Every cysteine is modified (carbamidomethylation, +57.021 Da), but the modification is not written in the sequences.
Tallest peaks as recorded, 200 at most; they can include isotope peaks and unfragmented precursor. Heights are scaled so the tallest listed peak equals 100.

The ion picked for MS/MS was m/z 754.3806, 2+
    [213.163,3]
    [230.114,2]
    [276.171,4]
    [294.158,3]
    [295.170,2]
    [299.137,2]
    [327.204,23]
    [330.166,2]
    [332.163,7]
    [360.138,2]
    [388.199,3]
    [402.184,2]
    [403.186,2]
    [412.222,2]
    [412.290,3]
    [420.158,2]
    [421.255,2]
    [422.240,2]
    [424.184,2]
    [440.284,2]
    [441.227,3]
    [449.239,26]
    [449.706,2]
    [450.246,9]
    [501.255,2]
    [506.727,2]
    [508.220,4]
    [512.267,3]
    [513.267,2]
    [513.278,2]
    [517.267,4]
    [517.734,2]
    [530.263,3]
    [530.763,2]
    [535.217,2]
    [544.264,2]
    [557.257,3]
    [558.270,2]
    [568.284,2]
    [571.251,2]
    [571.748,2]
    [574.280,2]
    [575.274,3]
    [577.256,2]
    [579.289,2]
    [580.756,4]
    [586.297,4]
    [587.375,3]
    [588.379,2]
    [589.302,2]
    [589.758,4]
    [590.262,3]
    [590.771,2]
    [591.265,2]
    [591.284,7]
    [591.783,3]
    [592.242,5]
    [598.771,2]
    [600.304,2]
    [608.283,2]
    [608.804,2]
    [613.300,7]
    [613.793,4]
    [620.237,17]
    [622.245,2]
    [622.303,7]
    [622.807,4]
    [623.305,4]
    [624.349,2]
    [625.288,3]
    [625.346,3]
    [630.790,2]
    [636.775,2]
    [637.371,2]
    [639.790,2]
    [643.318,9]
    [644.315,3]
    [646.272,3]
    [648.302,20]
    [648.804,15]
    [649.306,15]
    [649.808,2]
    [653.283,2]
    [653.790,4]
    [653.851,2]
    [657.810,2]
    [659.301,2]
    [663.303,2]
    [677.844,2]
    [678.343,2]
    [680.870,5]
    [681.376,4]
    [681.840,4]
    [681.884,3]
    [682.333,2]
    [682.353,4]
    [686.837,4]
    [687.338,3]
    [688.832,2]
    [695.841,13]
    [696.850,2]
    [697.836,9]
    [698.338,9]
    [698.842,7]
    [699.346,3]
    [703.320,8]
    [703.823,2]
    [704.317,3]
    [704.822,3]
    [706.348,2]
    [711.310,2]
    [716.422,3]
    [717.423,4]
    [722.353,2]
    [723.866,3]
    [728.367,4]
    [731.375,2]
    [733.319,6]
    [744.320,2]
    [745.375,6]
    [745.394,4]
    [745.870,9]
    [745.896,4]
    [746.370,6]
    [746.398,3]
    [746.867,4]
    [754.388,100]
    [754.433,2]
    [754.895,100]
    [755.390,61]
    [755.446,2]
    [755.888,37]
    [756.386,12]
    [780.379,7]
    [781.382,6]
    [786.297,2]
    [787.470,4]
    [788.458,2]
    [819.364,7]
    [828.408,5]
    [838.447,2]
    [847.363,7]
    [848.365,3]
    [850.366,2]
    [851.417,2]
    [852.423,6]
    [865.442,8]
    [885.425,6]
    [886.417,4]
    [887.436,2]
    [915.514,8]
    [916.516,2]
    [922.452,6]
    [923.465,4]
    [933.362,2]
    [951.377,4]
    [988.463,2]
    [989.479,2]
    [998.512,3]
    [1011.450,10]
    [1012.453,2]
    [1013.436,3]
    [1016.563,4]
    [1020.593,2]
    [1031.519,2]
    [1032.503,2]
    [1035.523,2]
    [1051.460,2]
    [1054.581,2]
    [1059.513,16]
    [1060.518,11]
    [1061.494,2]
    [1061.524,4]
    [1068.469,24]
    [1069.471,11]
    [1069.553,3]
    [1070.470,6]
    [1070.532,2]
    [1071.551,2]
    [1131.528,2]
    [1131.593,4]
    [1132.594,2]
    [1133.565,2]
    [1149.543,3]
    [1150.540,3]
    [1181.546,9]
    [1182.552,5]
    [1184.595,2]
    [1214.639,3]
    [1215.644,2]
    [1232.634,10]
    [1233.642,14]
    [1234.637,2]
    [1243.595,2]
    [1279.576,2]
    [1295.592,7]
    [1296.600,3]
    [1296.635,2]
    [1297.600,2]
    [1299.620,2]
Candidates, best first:
1) LVNLGCAHGHPSFV - 99%
Modifications: only the fixed ones
Theoretical neutral mass: 1506.7402 Da
Precursor mass error: +4.3 ppm
Bond coverage: 12 of 13
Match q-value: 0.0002
Observed mass: 1506.747 Da
Explained peaks:
- y4, 449.239
- y5, 586.297
- y6, 643.318
- y7, 780.379
- y8, 851.417
- y9, 1011.450
- y10, 1068.469
- y11, 1181.546
- y11 2+, 591.284
- y12, 1295.592
- y12 2+, 648.302
- y13 2+, 697.836
- b2, 213.163
- b3, 327.204
- b4, 440.284
- b7, 728.367
- b8, 865.442
- b9, 922.452
- b10, 1059.513
- b10 2+, 530.263
- b12, 1243.595
- b12 2+, 622.303
- b13 2+, 695.841
- y5-H2O, 568.284
- y12-NH3 2+, 639.790
- y13-H2O 2+, 688.832
- b12-H2O 2+, 613.300
- b12-NH3 2+, 613.793
- b13-H2O 2+, 686.837
- a4, 412.290
- a10, 1031.519
- precursor-H2O 2+, 745.375
- precursor-NH3 2+, 745.870
- PSF internal, 332.163
- LGCA internal, 402.184
- AHGH internal, 403.186
- y4 iso1, 450.246
- b10 2+ iso1, 530.763
- y11 2+ iso1, 591.783
- b12 2+ iso1, 622.807
- b12 2+ iso2, 623.305
- y12 2+ iso1, 648.804
- y12 2+ iso2, 649.306
- y12 2+ iso3, 649.808
- b13-H2O 2+ iso1, 687.338
- y13 2+ iso1, 698.338
- y13 2+ iso2, 698.842
- y13 2+ iso3, 699.346
- precursor-NH3 2+ iso1, 746.370
- precursor-NH3 2+ iso2, 746.867
- y7 iso1, 781.382
- y9 iso1, 1012.453
- b10 iso1, 1060.518
- b10 iso2, 1061.524
- y10 iso1, 1069.471
- y10 iso2, 1070.470
- y11 iso1, 1182.552
- y12 iso1, 1296.600
- y12 iso2, 1297.600

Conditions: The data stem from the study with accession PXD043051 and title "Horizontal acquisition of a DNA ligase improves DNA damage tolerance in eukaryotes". The sample originates from Adineta vaga. The sample: material: whole animal soluble protein extract. Proteins were cut into peptides with trypsin. The spectra were recorded on timsTOF Pro.